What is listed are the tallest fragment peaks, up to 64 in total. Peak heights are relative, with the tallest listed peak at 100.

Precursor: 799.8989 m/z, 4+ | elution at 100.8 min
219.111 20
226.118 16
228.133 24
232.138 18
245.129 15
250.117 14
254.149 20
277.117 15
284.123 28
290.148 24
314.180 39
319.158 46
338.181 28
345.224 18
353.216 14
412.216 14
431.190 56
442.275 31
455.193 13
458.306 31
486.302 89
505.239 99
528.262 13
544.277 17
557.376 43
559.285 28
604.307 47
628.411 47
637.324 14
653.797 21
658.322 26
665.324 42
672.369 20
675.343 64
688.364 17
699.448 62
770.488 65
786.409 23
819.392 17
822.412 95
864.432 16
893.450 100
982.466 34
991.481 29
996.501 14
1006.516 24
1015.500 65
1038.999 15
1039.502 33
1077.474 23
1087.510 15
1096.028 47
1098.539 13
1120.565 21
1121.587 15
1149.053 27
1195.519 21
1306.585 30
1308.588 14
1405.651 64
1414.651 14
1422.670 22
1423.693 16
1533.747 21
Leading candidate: PLTTDHPEADTQVKPGEFINIAFAVWDGK (confidence 0.99)
Chemical formula: C146H218N36O45
Calculated mass: 3195.5877 Da
Precursor error: -6.6 ppm
Bond coverage: 16 of 28
Protein: Putative nitrite oxidoreductase, membrane subunit (NITMOv2_0740, A0A0K2G877)
Species: Nitrospira moscoviensis
Measured neutral mass: 3195.566 Da
Fragment matches: int. AF = 219.111, int. QV = 228.133, int. EF = 277.117, int. PGE = 284.123, int. AFA = 290.148, y3 = 319.158, y6^2 = 338.181, int. KPGE = 412.216, int. PGEF = 431.190, y4 = 505.239, b5 = 528.262, b15^3 = 544.277, y5 = 604.307, a6 = 637.324, b12^2 = 653.797, y6-NH3 = 658.322, b6 = 665.324, y6 = 675.343, y7 = 822.412, y8 = 893.450, b18^2 = 982.466, y9 = 1006.516, b19^2 = 1038.999, b19^2 13C = 1039.502, b10 = 1077.474, b20-NH3^2 = 1087.510, b20^2 = 1096.028, y10 = 1120.565, b12 = 1306.585, b13 = 1405.651, b14 = 1533.747

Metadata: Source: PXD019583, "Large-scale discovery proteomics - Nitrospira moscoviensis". Material from Nitrospira moscoviensis was analysed. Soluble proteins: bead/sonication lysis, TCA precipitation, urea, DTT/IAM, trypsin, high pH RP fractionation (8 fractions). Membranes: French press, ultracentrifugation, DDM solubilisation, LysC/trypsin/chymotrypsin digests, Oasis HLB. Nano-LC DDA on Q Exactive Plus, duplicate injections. The sample: run type: fraction series; strain: M-1; genome: NZ_CP011801.1; material: cells; medium: NOB mineral salts medium with nitrite; setting: membrane bioreactor, steady state; extract: soluble protein fraction, high pH reversed-phase fractionated; fraction: high pH fraction 8. enzyme=trypsin.